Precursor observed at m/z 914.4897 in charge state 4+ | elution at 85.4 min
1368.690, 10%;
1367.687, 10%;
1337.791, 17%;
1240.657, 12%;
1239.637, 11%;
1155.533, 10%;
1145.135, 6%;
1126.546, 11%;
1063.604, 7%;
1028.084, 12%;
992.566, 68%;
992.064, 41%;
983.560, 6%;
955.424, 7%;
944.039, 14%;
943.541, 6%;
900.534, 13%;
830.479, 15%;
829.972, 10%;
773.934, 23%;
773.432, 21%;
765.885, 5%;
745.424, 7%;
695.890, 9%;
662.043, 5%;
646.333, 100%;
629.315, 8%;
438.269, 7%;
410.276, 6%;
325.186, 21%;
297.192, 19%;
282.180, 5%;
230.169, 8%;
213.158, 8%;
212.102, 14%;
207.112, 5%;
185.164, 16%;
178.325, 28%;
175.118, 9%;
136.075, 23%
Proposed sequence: IVSLFAEHNDLQYAAPGGLIGVGTK[TMT6plex]IDPTLC[Carbamidomethyl]R (very likely, 90%)
Modified residues: a TMT 6/10/11-plex tag on K25 and carbamidomethylation on C31 | Monoisotopic mass: 3653.9442 Da | Mass error: -4.0 ppm | Matched intensity: 72% | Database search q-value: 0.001 | Order not fixed by the main ion series: I1-V2, S3-D10, G17-L19, G21-D27, P28-C31
What each peak is: 136.075 is imm. Y, 175.118 is y1, 185.164 is a2, 212.102 is PGG internal, 213.158 is b2, 230.169 is intact tag, 282.180 is b3-H2O, 325.186 is PGGL internal, 438.269 is PGGLI internal, 629.315 is y5-NH3, 646.333 is y5, 765.885 is b13++, 773.432 is y12++, 773.934 is y12++ isotope, 829.972 is y13++, 830.479 is y13++ isotope, 943.541 is y16++, 983.560 is y17-NH3++, 992.064 is y17++, 992.566 is y17++ isotope, 1126.546 is b10, 1239.637 is b11, 1367.687 is b12, 1368.690 is b12 isotope

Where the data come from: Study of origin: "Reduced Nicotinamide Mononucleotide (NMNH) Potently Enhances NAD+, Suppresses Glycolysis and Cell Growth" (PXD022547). The specimen is from Homo sapiens. Sample details: material: cultured cells. The enzyme used for digestion was trypsin. The mass spectrometer used was Orbitrap Fusion Lumos, with HCD as the fragmentation method.